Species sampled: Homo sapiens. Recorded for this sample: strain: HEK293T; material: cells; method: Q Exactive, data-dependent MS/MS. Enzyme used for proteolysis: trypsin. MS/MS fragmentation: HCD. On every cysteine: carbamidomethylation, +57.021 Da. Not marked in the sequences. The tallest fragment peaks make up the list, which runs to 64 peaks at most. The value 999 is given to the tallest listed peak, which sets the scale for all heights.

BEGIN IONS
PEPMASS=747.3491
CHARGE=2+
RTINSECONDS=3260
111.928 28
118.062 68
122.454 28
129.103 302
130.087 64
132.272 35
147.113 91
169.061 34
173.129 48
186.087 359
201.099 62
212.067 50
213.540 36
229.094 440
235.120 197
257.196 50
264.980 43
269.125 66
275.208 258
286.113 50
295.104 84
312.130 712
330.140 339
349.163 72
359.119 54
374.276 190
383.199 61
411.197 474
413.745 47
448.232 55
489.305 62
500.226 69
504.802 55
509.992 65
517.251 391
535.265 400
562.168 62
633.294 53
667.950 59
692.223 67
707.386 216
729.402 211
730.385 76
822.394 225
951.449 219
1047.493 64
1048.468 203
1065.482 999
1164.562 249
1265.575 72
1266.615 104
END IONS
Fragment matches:
147.11: y1 +K
275.21: y2 +K
374.28: y3 +V
489.31: y4 +D
707.39: y6 +SM
822.39: y7 +D
951.45: y8 +E
1065.48: y9 +N
1164.56: y10 +V
633.29: y11++ +T
229.09: b2 +(carb)-GQ
330.14: b3 +T
129.10: y1-H2O
130.09: y1-NH3
257.20: y2-H2O
1047.49: y9-H2O
1048.47: y9-NH3
212.07: b2-NH3
312.13: b3-H2O
411.20: b4-H2O
201.10: a2
359.12: internal NED
Suggested sequence: (carb)-GQTVNEDSMDVKK (prob. 0.99)
Formula: C59H100N18O25S
Calculated monoisotopic mass: 1492.6828 Da
Mass error: +0.6 ppm
Source protein: Sex comb on midleg-like protein 2 (SCML2, Q9UQR0)
Protein positions: 2-14
Protein's organism: Homo sapiens
Order not shown by the fragments: G1-Q2, S8-M9